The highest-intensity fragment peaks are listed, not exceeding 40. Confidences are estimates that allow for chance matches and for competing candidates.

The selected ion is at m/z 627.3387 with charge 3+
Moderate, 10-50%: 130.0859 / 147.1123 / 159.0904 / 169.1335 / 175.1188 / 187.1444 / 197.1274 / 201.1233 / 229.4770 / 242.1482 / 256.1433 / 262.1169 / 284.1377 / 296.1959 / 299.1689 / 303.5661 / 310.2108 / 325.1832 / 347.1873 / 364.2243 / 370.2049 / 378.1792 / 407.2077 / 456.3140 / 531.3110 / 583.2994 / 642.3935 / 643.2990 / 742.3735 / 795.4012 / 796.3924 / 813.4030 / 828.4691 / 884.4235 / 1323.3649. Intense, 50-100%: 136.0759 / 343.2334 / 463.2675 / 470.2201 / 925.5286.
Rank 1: SDIQQAVAAAPWWLPVK
Confidence in the match: near certain, 98%
Lower-ranked matches: none in contention
Formula: C89H134N22O23
Matched intensity: 71%
Bond coverage: 9 of 16
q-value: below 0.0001
Species: Bos taurus
Observed mass: 1878.994 Da
Order not shown by the fragments: S1-A6, P15-V16
Labelled peaks:
y1: 147.11
y3: 343.23
y4: 456.31
y5: 642.39
y6: 828.47
y7: 925.53
y7^2+: 463.27
b6: 643.30
b7: 742.37
b8: 813.40
y1-NH3: 130.09
b8-H2O: 795.40
b8-NH3: 796.39
internal PV-CO: 169.13
internal PV: 197.13
internal IQ: 242.15
internal PW-CO: 256.14
internal PW: 284.14
internal QAV: 299.17
internal LPV: 310.21
internal IQQ: 370.20
internal PWW: 470.22
internal PWWL: 583.30
W immonium: 159.09

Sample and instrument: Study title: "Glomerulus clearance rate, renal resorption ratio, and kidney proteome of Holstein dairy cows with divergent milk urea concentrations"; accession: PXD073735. Species of origin: Bos taurus. The sample: strain: German Holstein; material: kidney cortex and medulla; medium: total mixed ration, 15% crude protein. Protease used: trypsin. The mass spectrometer used for acquisition was Q Exactive HF.